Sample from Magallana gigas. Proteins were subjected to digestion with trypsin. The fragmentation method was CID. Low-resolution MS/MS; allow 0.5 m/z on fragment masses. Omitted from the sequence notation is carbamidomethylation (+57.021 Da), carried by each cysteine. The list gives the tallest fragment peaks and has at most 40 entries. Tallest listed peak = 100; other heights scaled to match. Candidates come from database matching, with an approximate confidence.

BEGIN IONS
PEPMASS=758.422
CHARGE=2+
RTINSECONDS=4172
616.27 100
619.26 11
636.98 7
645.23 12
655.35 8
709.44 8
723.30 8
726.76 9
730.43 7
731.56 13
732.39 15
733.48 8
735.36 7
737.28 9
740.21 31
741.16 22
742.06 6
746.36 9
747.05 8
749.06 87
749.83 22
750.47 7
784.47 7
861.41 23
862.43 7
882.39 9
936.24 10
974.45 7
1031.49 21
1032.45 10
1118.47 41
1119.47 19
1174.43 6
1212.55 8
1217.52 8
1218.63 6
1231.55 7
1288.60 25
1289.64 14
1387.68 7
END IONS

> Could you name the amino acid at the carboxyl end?
Arginine, i.e. R.

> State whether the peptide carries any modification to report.
Nope.

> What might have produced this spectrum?
KVAVSGIELSVEER (99%)

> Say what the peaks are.
619.26: y5; 732.39: y6; 861.41: y7; 974.45: y8; 1031.49: y9; 1118.47: y10; 1217.52: y11; 1288.60: y12; 1387.68: y13; 655.35: b7; 784.47: b8; 1212.55: b12; 749.06: prec-H2O²⁺; 733.48: y6 13C; 862.43: y7 13C; 1032.45: y9 13C; 1119.47: y10 13C; 1218.63: y11 13C; 1289.64: y12 13C

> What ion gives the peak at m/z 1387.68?
That's y13 at m/z 1387.68, in other words the last 13 residues (VAVSGIELSVEER), charge 1+.